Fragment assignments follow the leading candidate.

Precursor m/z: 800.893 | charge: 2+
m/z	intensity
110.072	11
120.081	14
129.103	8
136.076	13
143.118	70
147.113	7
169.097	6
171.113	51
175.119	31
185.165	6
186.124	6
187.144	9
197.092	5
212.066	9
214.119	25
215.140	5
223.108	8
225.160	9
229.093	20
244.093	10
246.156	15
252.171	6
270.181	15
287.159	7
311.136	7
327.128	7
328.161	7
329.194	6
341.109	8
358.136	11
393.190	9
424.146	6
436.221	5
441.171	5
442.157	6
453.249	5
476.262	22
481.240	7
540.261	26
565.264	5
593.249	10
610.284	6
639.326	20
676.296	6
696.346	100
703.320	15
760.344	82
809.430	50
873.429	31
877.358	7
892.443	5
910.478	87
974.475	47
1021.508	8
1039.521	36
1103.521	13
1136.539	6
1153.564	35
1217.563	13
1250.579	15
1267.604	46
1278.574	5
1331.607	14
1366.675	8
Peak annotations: 120.08: immonium F, 136.08: immonium Y, 143.12: a2, 171.11: b2, 175.12: y1, 186.12: int(VN-CO), 187.14: int(TL-CO), 214.12: int(VN), 215.14: int(TL), 229.09: int(NN), 244.09: int(NE), 246.16: y2, 252.17: b3-H2O, 270.18: b3, 311.14: int(YF), 328.16: int(VNN), 329.19: y3-CH4SO, 358.14: int(NNE), 393.19: y3, 476.26: y4-CH4SO, 481.24: b5-NH3, 540.26: y4, 610.28: b6-NH3, 639.33: y5-CH4SO, 696.35: y6-CH4SO, 703.32: y5, 760.34: y6, 809.43: y7-CH4SO, 873.43: y7, 910.48: y8-CH4SO, 974.48: y8, 1039.52: y9-CH4SO, 1103.52: y9, 1153.56: y10-CH4SO, 1217.56: y10, 1267.60: y11-CH4SO, 1331.61: y11, 1366.68: y12-CH4SO
ID: GIVNNETLGYFM(ox)AR
Match confidence: 99%
Modifications: oxidation on M12; Elemental formula: C70H109N19O22S; Theoretical neutral mass: 1599.7715 Da; Explained intensity: 84%; Bond coverage: 12 of 13; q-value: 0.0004; Observed mass: 1599.771 Da

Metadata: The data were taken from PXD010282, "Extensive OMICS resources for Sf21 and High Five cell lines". The study's record names Spodoptera frugiperda and Trichoplusia ni. The sample: strain: Sf21; material: cells; extract: tryptic peptides, high pH reversed-phase prefractionated; method: MaxQuant Andromeda peak list, HCD FTMS. Enzyme used for proteolysis: trypsin. The peak lists were processed by MaxQuant, which moves fragments of known charge to their 1+ m/z.